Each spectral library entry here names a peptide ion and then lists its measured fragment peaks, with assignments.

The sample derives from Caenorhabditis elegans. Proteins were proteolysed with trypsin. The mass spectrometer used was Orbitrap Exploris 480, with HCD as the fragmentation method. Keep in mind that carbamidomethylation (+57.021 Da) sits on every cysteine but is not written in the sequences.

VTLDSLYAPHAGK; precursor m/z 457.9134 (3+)
<128.106, 2876>; <129.102, 416> y1-H2O+; <136.075, 4106> immonium Y; <138.091, 656> y3++; <147.112, 652> y1+;
<155.117, 1455>; <157.132, 476>; <173.127, 10000> a2+; <175.070, 606> int DS-CO; <175.117, 435>;
<183.112, 2446> b2-H2O+; <187.143, 6880> int TL-CO; <197.128, 776> int TL-H2O; <199.179, 443>; <200.138, 7261>;
<201.122, 6621> b2+; <203.065, 928> int DS; <204.134, 828> y2+; <209.101, 442> int HA; <215.139, 2191> int TL;
<228.133, 2473>; <229.116, 2391> int LD; <235.118, 1749> int PH; <249.158, 568>; <255.143, 714> y5++;
<270.144, 542>; <275.171, 1603> y3+; <288.155, 383>; <296.197, 663> b3-H2O+; <298.139, 2732> int LDS-H2O;
<306.155, 732> int APH; <316.149, 2964> int LDS; <322.185, 518>; <330.164, 837> int TLD; <363.182, 659>;
<372.190, 470> y7++; <377.192, 366> int APHA; <381.181, 502>; <383.226, 733>; <399.184, 618>;
<401.238, 406> a4+; <412.227, 2290> y4+; <417.192, 602>; <429.231, 472> b4+; <442.228, 779>;
<460.238, 3633>; <472.253, 637> y9++; <491.270, 912>; <509.280, 8701> y5+; <529.766, 549> y10++;
<540.253, 850>; <562.308, 447>; <573.320, 1747>; <580.318, 5347> y6+; <597.285, 396>;
<686.405, 3223>; <716.422, 460>; <725.373, 359>; <743.379, 8965> y7+; <776.351, 360>;
<856.466, 1552> y8+; <943.489, 2673> y9+; <944.505, 1294>; <1058.519, 3401> y10+
Match confidence: 99%

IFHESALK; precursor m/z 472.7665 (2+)
<120.080, 5116> immonium F; <120.090, 381>; <127.086, 604>; <129.101, 4879> y1-H2O+; <130.086, 3558> y1-NH3+;
<132.076, 622>; <136.075, 1477>; <147.112, 5549> y1+; <158.092, 416>; <159.076, 395> int SA;
<169.133, 409>; <175.118, 3533>; <183.112, 407>; <185.164, 2182>; <187.629, 445>;
<201.123, 427> y4-NH3++; <213.158, 1589>; <226.118, 1019>; <230.076, 537>; <233.134, 394>;
<233.163, 4672> a2+; <237.122, 1584>; <243.110, 444>; <243.144, 881> b2-H2O+; <244.128, 1492>;
<255.144, 400>; <260.196, 776> y2+; <261.155, 10000> b2+; <267.107, 1073> int HE; <271.174, 1099>;
<285.133, 1076> int FH; <288.118, 604> int ESA; <327.200, 1261>; <331.232, 446> y3+; <342.685, 9144> y6++;
<374.240, 1253>; <388.255, 410>; <398.215, 1292> b3+; <416.219, 6189> y7++; <418.263, 2008> y4+;
<425.176, 1217> int HESA; <438.207, 473>; <455.230, 472>; <464.759, 491>; <510.264, 587>;
<529.296, 642> y5-H2O+; <538.258, 2014>; <544.279, 415>; <547.306, 3181> y5+; <554.227, 385>;
<556.265, 382>; <559.756, 579>; <572.247, 612>; <604.328, 1249>; <614.285, 458> b5+;
<636.338, 502>; <667.310, 1260> b6-H2O+; <682.315, 1860>; <683.357, 404>; <684.363, 7788> y6+;
<685.346, 3237>; <686.342, 915>; <798.418, 467> b7+; <831.434, 3092> y7+
Match confidence: 90%

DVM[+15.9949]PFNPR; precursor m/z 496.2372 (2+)
<120.080, 1418> immonium F; <129.066, 905>; <129.102, 6484>; <130.085, 2157>; <136.075, 1594>;
<141.102, 1912>; <147.112, 4019>; <155.117, 2250>; <159.076, 801>; <175.118, 1431> y1+;
<183.112, 2349>; <187.107, 3394> a2+; <200.138, 10000>; <201.122, 754>; <207.112, 597>;
<211.107, 750>; <215.101, 1687> b2+; <215.138, 676>; <223.106, 1664>; <228.133, 1357>;
<230.114, 630>; <240.101, 1525>; <240.130, 1760>; <251.102, 558>; <257.159, 916>;
<258.107, 843>; <258.144, 2583>; <272.171, 898> y2+; <275.170, 1278>; <298.139, 731> b3-CH4SO+;
<323.121, 1967>; <357.187, 1350> y6-CH4SO++; <358.159, 665>; <362.134, 675> b3+; <386.211, 645> y3+;
<388.254, 1218>; <389.188, 1170> y6++; <389.250, 560>; <430.275, 685>; <461.574, 1068>;
<461.910, 640>; <464.238, 1235> prec-CH4SO++; <484.914, 1107>; <485.244, 582>; <487.758, 626>;
<517.293, 1777>; <556.801, 2101>; <557.291, 3025>; <565.803, 550>; <590.321, 958>;
<610.320, 656>; <612.806, 1083>; <621.321, 2915>; <630.329, 9380> y5+; <632.319, 2649>;
<633.330, 643>; <691.868, 1265>; <713.365, 819> y6-CH4SO+; <745.406, 2673>; <777.364, 1545> y6+;
<873.501, 1146>; <967.482, 559>; <985.495, 643>; <1002.532, 849>
Match confidence: 99%